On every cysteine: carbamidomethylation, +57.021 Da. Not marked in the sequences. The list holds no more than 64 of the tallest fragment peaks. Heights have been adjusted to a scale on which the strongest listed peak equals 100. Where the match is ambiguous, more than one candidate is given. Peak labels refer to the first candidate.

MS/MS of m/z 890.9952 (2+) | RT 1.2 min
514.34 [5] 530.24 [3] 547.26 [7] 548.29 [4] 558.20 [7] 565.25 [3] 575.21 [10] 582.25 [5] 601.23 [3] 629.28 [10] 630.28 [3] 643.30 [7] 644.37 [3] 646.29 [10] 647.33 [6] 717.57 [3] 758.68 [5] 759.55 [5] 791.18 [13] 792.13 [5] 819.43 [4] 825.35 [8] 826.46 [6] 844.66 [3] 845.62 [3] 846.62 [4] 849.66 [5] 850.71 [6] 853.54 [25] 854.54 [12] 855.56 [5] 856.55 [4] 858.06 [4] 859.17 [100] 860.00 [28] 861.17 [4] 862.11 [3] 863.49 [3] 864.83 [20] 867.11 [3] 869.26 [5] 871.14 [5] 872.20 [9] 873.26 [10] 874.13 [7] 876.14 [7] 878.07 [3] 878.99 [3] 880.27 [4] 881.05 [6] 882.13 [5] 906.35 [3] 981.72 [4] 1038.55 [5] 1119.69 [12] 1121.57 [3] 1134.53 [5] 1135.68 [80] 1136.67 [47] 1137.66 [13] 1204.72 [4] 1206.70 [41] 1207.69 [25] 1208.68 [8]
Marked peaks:
514.34  y4
643.30  y5 +E
853.54  y7 +PL
1038.55  y9 +GK
1135.68  y10 +P
1206.70  y11 +A
791.18  y14++ +M(ox)NI
575.21  b5
646.29  b6 +A
558.20  b5-NH3
629.28  b6-NH3
1121.57  b11-NH3
547.26  a5
630.28  b6-NH3 13C
644.37  y5 13C
854.54  y7 13C
1136.67  y10 13C
1207.69  y11 13C
Peptide candidates:
1) AEM(ox)NIAPGKPLELLLR: 0.99
Mods: oxidation on M3
Elemental formula: C79H137N21O23S
Precursor mass error: -8.9 ppm
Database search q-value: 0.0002
Order not fixed by the main ion series: A1-E2, M3-I5, G8-K9, P10-L11, L13-R16

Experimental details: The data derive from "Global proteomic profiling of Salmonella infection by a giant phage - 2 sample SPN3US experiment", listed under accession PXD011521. The proteins were cleaved with trypsin. Instrument used: LTQ Orbitrap Velos. Fragment masses are of low resolution, good to about 0.5 m/z.